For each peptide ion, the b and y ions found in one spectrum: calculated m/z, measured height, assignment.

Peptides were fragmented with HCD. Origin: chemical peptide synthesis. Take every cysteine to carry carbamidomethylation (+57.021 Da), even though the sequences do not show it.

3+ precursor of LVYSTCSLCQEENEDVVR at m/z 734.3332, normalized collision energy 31
m/z = 175.119 | intensity = 1000 | ann = y_1+
m/z = 213.160 | intensity = 383 | ann = b_2+
m/z = 274.187 | intensity = 108 | ann = y_2+
m/z = 366.188 | intensity = 96 | ann = y_6++
m/z = 373.256 | intensity = 144 | ann = y_3+
m/z = 376.223 | intensity = 27 | ann = b_3+
m/z = 463.255 | intensity = 133 | ann = b_4+
m/z = 488.283 | intensity = 271 | ann = y_4+
m/z = 495.230 | intensity = 59 | ann = y_8++
m/z = 617.325 | intensity = 212 | ann = y_5+
m/z = 695.817 | intensity = 69 | ann = y_11++
m/z = 731.368 | intensity = 256 | ann = y_6+
m/z = 811.365 | intensity = 11 | ann = b_7+
m/z = 819.348 | intensity = 164 | ann = y_13++
m/z = 860.411 | intensity = 226 | ann = y_7+
m/z = 989.453 | intensity = 392 | ann = y_8+
m/z = 994.920 | intensity = 30 | ann = y_16++
m/z = 1084.480 | intensity = 19 | ann = b_9+
m/z = 1117.512 | intensity = 435 | ann = y_9+
m/z = 1277.543 | intensity = 13 | ann = y_10+
m/z = 1390.627 | intensity = 64 | ann = y_11+
m/z = 1470.624 | intensity = 18 | ann = b_12+
m/z = 1477.659 | intensity = 26 | ann = y_12+

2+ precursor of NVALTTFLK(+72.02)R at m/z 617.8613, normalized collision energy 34
m/z = 175.119 | intensity = 225 | ann = y_1+
m/z = 214.119 | intensity = 609 | ann = b_2+
m/z = 285.156 | intensity = 446 | ann = b_3+
m/z = 375.235 | intensity = 52 | ann = y_2+
m/z = 398.240 | intensity = 30 | ann = b_4+
m/z = 488.319 | intensity = 89 | ann = y_3+
m/z = 635.388 | intensity = 174 | ann = y_4+
m/z = 736.435 | intensity = 262 | ann = y_5+
m/z = 837.483 | intensity = 640 | ann = y_6+
m/z = 950.567 | intensity = 463 | ann = y_7+
m/z = 1021.604 | intensity = 1000 | ann = y_8+

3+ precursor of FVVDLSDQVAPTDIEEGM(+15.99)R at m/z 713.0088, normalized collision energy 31
m/z = 175.119 | intensity = 421 | ann = y_1+
m/z = 190.092 | intensity = 33 | ann = y_3++
m/z = 247.144 | intensity = 785 | ann = b_2+
m/z = 346.213 | intensity = 171 | ann = b_3+
m/z = 379.176 | intensity = 331 | ann = y_3+
m/z = 433.190 | intensity = 28 | ann = y_7++
m/z = 461.239 | intensity = 234 | ann = b_4+
m/z = 508.218 | intensity = 233 | ann = y_4+
m/z = 532.240 | intensity = 808 | ann = y_9++
m/z = 567.758 | intensity = 232 | ann = y_10++
m/z = 574.324 | intensity = 335 | ann = b_5+
m/z = 617.293 | intensity = 27 | ann = y_11++
m/z = 637.261 | intensity = 479 | ann = y_5+
m/z = 661.356 | intensity = 151 | ann = b_6+
m/z = 681.322 | intensity = 105 | ann = y_12++
m/z = 750.345 | intensity = 239 | ann = y_6+
m/z = 776.383 | intensity = 171 | ann = b_7+
m/z = 865.372 | intensity = 338 | ann = y_7+
m/z = 896.407 | intensity = 67 | ann = y_16++
m/z = 904.441 | intensity = 535 | ann = b_8+
m/z = 945.941 | intensity = 17 | ann = y_17++
m/z = 966.420 | intensity = 121 | ann = y_8+
m/z = 1003.509 | intensity = 103 | ann = b_9+
m/z = 1063.472 | intensity = 1000 | ann = y_9+
m/z = 1074.547 | intensity = 38 | ann = b_10+
m/z = 1134.510 | intensity = 217 | ann = y_10+
m/z = 1233.578 | intensity = 21 | ann = y_11+
m/z = 1476.663 | intensity = 8 | ann = y_13+

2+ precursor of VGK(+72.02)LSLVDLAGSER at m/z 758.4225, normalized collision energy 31
m/z = 175.119 | intensity = 259 | ann = y_1+
m/z = 304.162 | intensity = 45 | ann = y_2+
m/z = 357.213 | intensity = 1000 | ann = b_3+
m/z = 391.194 | intensity = 25 | ann = y_3+
m/z = 448.215 | intensity = 128 | ann = y_4+
m/z = 470.297 | intensity = 100 | ann = b_4+
m/z = 480.261 | intensity = 1 | ann = y_9++
m/z = 519.252 | intensity = 209 | ann = y_5+
m/z = 557.329 | intensity = 43 | ann = b_5+
m/z = 563.329 | intensity = 10 | ann = b_11++
m/z = 580.320 | intensity = 66 | ann = y_11++
m/z = 632.336 | intensity = 217 | ann = y_6+
m/z = 670.413 | intensity = 64 | ann = b_6+
m/z = 671.367 | intensity = 12 | ann = b_13++
m/z = 680.378 | intensity = 8 | ann = y_12++
m/z = 708.888 | intensity = 9 | ann = y_13++
m/z = 747.363 | intensity = 297 | ann = y_7+
m/z = 769.482 | intensity = 9 | ann = b_7+
m/z = 846.432 | intensity = 464 | ann = y_8+
m/z = 959.516 | intensity = 261 | ann = y_9+
m/z = 1046.548 | intensity = 833 | ann = y_10+
m/z = 1159.632 | intensity = 334 | ann = y_11+
m/z = 1416.769 | intensity = 27 | ann = y_13+

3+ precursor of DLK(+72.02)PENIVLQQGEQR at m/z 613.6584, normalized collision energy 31
m/z = 175.119 | intensity = 328 | ann = y_1+
m/z = 229.118 | intensity = 92 | ann = b_2+
m/z = 303.178 | intensity = 282 | ann = y_2+
m/z = 309.154 | intensity = 12 | ann = y_5++
m/z = 373.183 | intensity = 90 | ann = y_6++
m/z = 385.190 | intensity = 80 | ann = b_6++
m/z = 429.234 | intensity = 606 | ann = b_3+
m/z = 429.725 | intensity = 13 | ann = y_7++
m/z = 432.220 | intensity = 64 | ann = y_3+
m/z = 441.732 | intensity = 17 | ann = b_7++
m/z = 489.242 | intensity = 400 | ann = y_4+
m/z = 491.266 | intensity = 25 | ann = b_8++
m/z = 617.300 | intensity = 570 | ann = y_5+
m/z = 655.330 | intensity = 42 | ann = b_5+
m/z = 705.870 | intensity = 33 | ann = y_12++
m/z = 745.359 | intensity = 614 | ann = y_6+
m/z = 769.373 | intensity = 240 | ann = b_6+
m/z = 858.443 | intensity = 1000 | ann = y_7+
m/z = 882.457 | intensity = 305 | ann = b_7+
m/z = 957.511 | intensity = 312 | ann = y_8+
m/z = 981.525 | intensity = 82 | ann = b_8+
m/z = 1070.595 | intensity = 29 | ann = y_9+
m/z = 1094.609 | intensity = 11 | ann = b_9+
m/z = 1184.638 | intensity = 83 | ann = y_10+
m/z = 1313.681 | intensity = 17 | ann = y_11+